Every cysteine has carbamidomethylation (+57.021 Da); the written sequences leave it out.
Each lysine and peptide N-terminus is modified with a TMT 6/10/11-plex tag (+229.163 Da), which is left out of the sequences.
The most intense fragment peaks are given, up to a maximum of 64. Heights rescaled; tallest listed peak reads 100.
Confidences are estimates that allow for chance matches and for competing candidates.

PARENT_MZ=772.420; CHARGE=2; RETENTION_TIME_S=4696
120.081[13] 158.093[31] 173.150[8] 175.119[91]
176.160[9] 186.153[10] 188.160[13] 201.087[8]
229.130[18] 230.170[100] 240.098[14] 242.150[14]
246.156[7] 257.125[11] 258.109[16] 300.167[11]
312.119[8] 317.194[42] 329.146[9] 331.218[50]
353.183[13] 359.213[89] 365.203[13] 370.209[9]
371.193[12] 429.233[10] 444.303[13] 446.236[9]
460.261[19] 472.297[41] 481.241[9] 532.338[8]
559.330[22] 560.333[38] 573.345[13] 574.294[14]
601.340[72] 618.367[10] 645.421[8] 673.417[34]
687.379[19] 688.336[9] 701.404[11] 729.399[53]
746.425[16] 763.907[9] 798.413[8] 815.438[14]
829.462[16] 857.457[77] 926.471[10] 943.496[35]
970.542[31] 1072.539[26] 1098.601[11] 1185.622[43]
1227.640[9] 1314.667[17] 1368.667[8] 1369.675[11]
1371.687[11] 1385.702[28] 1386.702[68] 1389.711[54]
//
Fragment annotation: 175.119 y1; 246.156 y2; 317.194 y3; 446.236 y4; 574.294 y5; 687.379 y6; 815.438 y7; 943.496 y8; 1072.539 y9; 1185.622 y10; 359.213 b1; 472.297 b2; 601.340 b3; 729.399 b4; 857.457 b5; 970.542 b6; 1098.601 b7; 1227.640 b8; 158.093 y1-NH3; 229.130 y2-NH3; 300.167 y3-NH3; 798.413 y7-NH3; 926.471 y8-NH3; 331.218 a1; 444.303 a2; 573.345 a3; 701.404 a4; 829.462 a5; 763.907 precursor-NH3^2+; 201.087 int. EA; 240.098 int. EQ-H2O; 242.150 int. QL; 257.125 int. QQ; 258.109 int. EQ; 329.146 int. QEA; 353.183 int. LEQ-H2O; 370.209 int. QQL; 371.193 int. LEQ; 230.170 intact tag
Sequence: ELEQQLQEAAR [firm]
PTMs: only the fixed ones | Chemical formula: C62[13C]4H111N18[15N]O23 | Calculated mass: 1542.8205 Da | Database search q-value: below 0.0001 | Source protein: Pleckstrin homology-like domain family B member 1 (Phldb1, Q6PDH0) | Protein positions: 741-751

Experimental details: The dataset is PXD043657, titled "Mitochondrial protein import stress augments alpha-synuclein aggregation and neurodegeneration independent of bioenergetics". Species sampled: Mus musculus. Digested with trypsin. Recorded on Orbitrap Fusion Lumos.